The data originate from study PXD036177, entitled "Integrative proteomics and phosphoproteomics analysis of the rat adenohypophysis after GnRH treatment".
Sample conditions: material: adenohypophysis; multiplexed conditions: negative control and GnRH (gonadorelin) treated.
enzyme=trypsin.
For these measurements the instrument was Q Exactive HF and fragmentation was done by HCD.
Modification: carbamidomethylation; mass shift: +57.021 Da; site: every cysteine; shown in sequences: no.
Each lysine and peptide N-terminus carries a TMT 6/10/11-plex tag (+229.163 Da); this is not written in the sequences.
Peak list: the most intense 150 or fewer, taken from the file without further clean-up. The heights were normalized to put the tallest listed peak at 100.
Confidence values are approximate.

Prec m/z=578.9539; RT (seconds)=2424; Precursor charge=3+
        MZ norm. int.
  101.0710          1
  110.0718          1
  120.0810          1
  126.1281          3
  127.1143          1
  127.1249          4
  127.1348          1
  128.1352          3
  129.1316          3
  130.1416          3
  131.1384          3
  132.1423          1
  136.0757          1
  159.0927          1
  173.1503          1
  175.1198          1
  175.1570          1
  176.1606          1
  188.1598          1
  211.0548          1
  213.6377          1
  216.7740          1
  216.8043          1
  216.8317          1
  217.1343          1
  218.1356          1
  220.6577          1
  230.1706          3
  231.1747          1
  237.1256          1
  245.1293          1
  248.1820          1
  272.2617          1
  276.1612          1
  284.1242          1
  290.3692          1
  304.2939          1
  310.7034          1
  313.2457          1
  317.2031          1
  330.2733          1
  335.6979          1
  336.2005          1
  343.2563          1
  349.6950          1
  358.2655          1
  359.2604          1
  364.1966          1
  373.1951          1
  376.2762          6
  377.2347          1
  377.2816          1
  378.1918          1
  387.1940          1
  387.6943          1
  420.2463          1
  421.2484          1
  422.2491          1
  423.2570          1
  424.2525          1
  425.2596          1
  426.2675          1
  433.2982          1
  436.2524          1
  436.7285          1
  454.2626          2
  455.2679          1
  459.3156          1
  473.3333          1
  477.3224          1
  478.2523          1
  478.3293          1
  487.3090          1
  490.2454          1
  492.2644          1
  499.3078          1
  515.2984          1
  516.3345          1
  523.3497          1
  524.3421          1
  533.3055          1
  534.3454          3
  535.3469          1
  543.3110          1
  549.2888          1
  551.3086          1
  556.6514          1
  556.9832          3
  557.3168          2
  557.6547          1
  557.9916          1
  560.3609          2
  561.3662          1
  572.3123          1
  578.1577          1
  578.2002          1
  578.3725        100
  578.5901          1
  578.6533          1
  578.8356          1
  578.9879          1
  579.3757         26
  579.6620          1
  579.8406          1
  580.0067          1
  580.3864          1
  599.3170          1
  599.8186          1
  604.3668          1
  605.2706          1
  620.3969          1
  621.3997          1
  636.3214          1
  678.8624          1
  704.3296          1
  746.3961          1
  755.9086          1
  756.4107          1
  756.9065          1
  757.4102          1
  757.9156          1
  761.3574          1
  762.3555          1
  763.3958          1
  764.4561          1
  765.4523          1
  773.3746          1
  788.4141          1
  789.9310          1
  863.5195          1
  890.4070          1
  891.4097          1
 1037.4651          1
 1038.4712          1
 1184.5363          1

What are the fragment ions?
y1 175.1198 | y3 490.2454 | y4 605.2706 | y5 704.3296 | y6 761.3574 | y7 890.4070 | y8 1037.4651 | y9 1184.5363 | b1 317.2031 | b2 454.2626 | b3 551.3086 | b3²⁺ 276.1612 | b4²⁺ 349.6950 | b2-H2O 436.2524 | b3-H2O 533.3055 | a2 426.2675 | immonium H 110.0718 | immonium F 120.0810 | immonium W 159.0927 | whole tag 230.1706 | reporter ion 126.1281 | reporter ion 127.1249 | reporter ion 127.1348 | reporter ion 128.1352 | reporter ion 129.1316 | reporter ion 130.1416 | reporter ion 131.1384 | reporter ion 13C 132.1423 | whole tag 13C 231.1747 | b2 13C 455.2679 | y6 13C 762.3555 | y7 13C 891.4097 | y8 13C 1038.4712

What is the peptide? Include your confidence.
SHPFFEGVDWER, high

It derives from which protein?
non-specific serine/threonine protein kinase (Cdc42bpg, D3Z837), residues 333 to 344.

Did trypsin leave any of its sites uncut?
No, none.

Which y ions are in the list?
y1, y3, y4, y5, y6, y7, y8 and y9.

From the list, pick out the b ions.
b1, b2, b3 and b4.